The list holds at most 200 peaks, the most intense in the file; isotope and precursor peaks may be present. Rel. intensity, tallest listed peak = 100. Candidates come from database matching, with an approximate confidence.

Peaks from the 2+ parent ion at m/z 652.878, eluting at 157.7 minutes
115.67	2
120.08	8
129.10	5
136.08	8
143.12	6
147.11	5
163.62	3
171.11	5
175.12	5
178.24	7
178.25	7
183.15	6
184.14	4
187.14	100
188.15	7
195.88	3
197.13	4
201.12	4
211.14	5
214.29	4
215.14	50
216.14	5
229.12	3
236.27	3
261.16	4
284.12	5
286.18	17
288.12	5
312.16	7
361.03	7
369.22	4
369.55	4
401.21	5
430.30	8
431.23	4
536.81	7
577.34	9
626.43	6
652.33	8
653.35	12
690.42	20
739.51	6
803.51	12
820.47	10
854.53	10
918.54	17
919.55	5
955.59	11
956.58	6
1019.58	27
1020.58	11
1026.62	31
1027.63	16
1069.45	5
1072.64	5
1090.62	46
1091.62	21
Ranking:
1. TLATDILM[+15.9949]GLIK, 99%
Mods: oxidation on M8
Bond coverage: 8 of 11
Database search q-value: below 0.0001
Precursor neutral mass: 1303.741 Da
Peak annotations:
mz,ion
147.11,y1
430.30,y4
577.34,y5
690.42,y6
803.51,y7
918.54,y8
1019.58,y9
1090.62,y10
215.14,b2
286.18,b3
129.10,y1-H2O
626.43,y6-CH4SO
739.51,y7-CH4SO
854.53,y8-CH4SO
955.59,y9-CH4SO
1026.62,y10-CH4SO
536.81,y10-H2O 2+
197.13,b2-H2O
369.22,b4-H2O
187.14,a2
143.12,int GL-CO
171.11,int GL
201.12,int DI-CO
229.12,int DI
288.12,int ATD
401.21,int LATD
431.23,int ILM[+15.9949]G
188.15,a2 isotope
216.14,b2 isotope
919.55,y8 isotope
956.58,y9-CH4SO isotope
1027.63,y10-CH4SO isotope
1091.62,y10 isotope

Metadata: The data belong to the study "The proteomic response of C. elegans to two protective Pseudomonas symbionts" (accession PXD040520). The sample derives from Caenorhabditis elegans. The study asks how two protective Pseudomonas isolates from the natural C. elegans microbiota change the host proteome. Wild-type worms were raised on peptone-free medium plates with lawns of P. lurida MYb11, P. fluorescens MYb115 or the control E. coli OP50, and were harvested as young adults, with four biological replicates per diet. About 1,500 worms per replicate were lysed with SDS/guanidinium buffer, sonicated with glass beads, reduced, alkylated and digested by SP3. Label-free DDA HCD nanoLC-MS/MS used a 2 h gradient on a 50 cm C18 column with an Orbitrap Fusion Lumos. The sample: material: whole body; genotype: wild type; treatment: Pseudomonas lurida MYb11; time: 12 h post L4 (young adult); medium: peptone-free medium plates. Digestion of the proteins employed trypsin. Measured on Orbitrap Fusion Lumos (HCD).